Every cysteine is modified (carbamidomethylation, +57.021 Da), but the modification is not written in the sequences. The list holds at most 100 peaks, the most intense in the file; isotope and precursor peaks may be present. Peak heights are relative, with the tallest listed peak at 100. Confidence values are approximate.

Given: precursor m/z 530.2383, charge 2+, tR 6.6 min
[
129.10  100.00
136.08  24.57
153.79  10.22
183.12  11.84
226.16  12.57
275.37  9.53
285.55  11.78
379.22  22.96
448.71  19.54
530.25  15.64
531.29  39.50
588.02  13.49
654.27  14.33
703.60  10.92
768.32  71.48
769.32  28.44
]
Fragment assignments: 379.22 y3, 654.27 y5, 768.32 y6, 448.71 y7 2+, 136.08 immonium Y, 769.32 y6 M+1
Peptide matches:
1. YKNCDFGR (99%)
Mods: only the fixed ones; Molecular formula: C45H66N14O14S; Backbone bonds with an ion: 4 of 7; Measured neutral mass: 1058.462 Da; Residues whose order the peaks leave open: C4-D5, F6-R8

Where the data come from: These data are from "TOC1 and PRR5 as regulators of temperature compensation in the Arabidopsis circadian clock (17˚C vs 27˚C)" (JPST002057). The material is from Arabidopsis thaliana. Protease for the digest: trypsin. Instrument and fragmentation method: Orbitrap Exploris 480, HCD.